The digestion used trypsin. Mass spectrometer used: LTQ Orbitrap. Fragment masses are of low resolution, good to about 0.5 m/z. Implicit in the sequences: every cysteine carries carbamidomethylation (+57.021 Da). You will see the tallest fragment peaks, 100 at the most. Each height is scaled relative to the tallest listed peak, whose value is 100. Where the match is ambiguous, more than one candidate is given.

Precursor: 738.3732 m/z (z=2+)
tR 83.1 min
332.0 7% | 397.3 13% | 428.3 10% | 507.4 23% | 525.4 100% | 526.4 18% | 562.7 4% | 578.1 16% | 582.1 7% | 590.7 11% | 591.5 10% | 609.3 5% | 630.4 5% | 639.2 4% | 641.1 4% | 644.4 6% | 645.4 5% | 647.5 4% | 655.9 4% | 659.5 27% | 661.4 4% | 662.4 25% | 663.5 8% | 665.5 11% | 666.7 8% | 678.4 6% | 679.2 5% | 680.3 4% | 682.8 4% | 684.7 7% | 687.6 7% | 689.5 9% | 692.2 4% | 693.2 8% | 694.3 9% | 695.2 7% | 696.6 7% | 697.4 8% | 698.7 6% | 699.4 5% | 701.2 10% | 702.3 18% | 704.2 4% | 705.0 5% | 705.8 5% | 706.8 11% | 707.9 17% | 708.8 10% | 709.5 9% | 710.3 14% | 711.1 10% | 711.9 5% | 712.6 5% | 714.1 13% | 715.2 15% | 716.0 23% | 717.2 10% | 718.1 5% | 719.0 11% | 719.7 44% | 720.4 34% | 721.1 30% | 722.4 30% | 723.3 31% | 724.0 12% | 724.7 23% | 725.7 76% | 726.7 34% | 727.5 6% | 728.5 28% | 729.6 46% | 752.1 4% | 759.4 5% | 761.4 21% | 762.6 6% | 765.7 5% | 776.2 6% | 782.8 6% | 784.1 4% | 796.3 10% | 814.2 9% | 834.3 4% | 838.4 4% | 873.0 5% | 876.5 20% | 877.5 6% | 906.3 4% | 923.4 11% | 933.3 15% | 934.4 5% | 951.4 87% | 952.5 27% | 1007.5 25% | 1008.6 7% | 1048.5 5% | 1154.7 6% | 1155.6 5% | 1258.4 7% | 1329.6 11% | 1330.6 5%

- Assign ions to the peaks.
  428.3 [y4], 525.4 [y5 +P], 662.4 [y6 +H], 761.4 [y7 +V], 876.5 [y8 +D], 1007.5 [y9 +M], 1154.7 [y10 +F], 578.1 [y10^2+], 659.5 [y11^2+ +Y], 715.2 [b6], 814.2 [b7 +V], 951.4 [b8 +H], 1048.5 [b9 +P], 1329.6 [b12 +PLA], 665.5 [b12^2+], 507.4 [y5-H2O], 644.4 [y6-H2O], 582.1 [b5-H2O], 796.3 [b7-H2O], 933.3 [b8-H2O], 923.4 [a8], 729.6 [precursor-H2O^2+], 526.4 [y5 iso1], 663.5 [y6 iso1], 762.6 [y7 iso1], 877.5 [y8 iso1], 934.4 [b8-H2O iso1], 952.5 [b8 iso1], 1008.6 [y9 iso1], 1155.6 [y10 iso1], 1330.6 [b12 iso1]

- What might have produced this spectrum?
  1. GTYFMDVHPPLAK (very high, 99%)

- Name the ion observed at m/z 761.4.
  m/z 761.4 represents y7, namely the last 7 residues (VHPPLAK), charge 1+.

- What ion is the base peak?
  At m/z 525.4: y5, corresponding to the last 5 residues (PPLAK), charge 1+.

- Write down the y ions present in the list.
  y4, y5, y6, y7, y8, y9, y10 and y11.